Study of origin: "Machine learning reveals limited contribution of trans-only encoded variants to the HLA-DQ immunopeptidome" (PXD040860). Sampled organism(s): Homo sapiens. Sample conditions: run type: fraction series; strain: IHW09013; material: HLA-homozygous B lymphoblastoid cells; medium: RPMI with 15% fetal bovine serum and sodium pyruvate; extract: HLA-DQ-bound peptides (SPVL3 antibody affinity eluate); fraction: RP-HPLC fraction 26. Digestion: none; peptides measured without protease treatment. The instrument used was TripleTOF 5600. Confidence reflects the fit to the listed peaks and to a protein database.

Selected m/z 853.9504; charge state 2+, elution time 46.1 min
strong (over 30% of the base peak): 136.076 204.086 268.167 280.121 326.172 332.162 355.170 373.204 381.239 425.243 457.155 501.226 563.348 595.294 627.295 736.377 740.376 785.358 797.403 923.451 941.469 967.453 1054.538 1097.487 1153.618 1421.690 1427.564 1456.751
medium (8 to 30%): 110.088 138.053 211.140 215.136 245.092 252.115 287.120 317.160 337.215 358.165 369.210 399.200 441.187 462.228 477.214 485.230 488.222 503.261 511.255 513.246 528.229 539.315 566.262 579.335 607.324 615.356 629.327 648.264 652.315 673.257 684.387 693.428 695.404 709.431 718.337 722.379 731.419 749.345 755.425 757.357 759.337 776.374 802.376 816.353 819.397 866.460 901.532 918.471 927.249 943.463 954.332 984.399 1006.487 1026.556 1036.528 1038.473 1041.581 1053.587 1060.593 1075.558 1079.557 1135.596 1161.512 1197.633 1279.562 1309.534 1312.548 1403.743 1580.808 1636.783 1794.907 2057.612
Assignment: DPLVDSLGSGIVYSALT
Conf.: 0.99
Mods: none | Calculated mass: 1705.8774 Da | Intensity explained: 28% | Backbone bonds with an ion: 9 of 16 | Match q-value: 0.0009 | Taxon: Homo sapiens | Stretches of unproven order: D1-L3, D5-S6, S9-G10, Y13-S14, A15-T17
Fragment annotation: 326.17 -> b3 | 425.24 -> b4 | 627.30 -> b6 | 740.38 -> b7 | 797.40 -> b8 | 941.47 -> b10 | 1054.54 -> b11 | 1153.62 -> b12 | 1403.74 -> b14 | 215.14 -> y2-H2O | 373.20 -> y4-H2O | 722.38 -> b7-H2O | 866.46 -> b9-H2O | 923.45 -> b10-H2O | 1036.53 -> b11-H2O | 1135.60 -> b12-H2O | 1456.75 -> b15-H2O | 1026.56 -> a11 | 136.08 -> immonium Y